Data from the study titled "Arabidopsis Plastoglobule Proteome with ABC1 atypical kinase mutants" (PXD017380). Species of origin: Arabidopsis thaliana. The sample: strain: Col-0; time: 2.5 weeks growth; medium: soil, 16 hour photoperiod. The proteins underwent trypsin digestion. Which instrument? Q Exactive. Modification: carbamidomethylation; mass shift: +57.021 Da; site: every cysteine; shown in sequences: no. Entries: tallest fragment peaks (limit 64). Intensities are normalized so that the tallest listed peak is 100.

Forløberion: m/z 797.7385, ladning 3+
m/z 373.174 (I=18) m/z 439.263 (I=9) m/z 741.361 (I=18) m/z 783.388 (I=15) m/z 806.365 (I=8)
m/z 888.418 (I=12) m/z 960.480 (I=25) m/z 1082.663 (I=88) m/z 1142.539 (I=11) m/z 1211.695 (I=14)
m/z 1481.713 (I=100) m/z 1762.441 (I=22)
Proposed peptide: DSGLVPIVEPEIMLDGEHGIDR
Conf.: 0.60
Other contenders: another sequence or form (confidence 0.40)
Observed mass: 2390.194 Da
Assignments:
  1481.713 y13
  960.480 y17²⁺
  373.174 b4
  741.361 y13²⁺
  783.388 y7
  1142.539 y10